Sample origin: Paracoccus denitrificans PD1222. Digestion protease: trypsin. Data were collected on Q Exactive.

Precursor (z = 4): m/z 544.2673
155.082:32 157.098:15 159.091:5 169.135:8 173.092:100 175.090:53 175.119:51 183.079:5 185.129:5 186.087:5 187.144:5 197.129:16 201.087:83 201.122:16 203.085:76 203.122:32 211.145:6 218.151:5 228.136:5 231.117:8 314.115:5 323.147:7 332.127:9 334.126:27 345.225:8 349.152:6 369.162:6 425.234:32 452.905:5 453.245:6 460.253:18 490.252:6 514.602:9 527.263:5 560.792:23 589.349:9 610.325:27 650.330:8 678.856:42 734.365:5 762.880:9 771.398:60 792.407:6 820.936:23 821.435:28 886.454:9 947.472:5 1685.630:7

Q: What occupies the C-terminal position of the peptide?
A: Arginine, written R.

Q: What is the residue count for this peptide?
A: 19 amino acid residues.

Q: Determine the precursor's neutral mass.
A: Evaluating 4 × (m/z − 1.00728) gives 2173.040 Da.

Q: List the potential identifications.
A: AEMAMVGQHVGVDIEEFRR (high)

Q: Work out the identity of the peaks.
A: 157.098 = int. VG, 173.092 = a2, 175.090 = int. MA-CO, 175.119 = y1, 183.079 = b2-H2O, 186.087 = int. GQ, 201.087 = b2, 203.085 = int. MA, 203.122 = int. MV-CO, 231.117 = int. MV, 314.115 = b3-H2O, 323.147 = int. GQH, 332.127 = b3, 334.126 = int. MAM, 425.234 = y6++, 452.905 = y11+++, 514.602 = y13+++, 560.792 = y9++, 610.325 = y10++, 678.856 = y11++, 734.365 = y12-NH3++, 762.880 = y13-NH3++, 771.398 = y13++, 820.936 = y14++, 821.435 = y14++ M+1, 886.454 = y15++, 947.472 = y7-NH3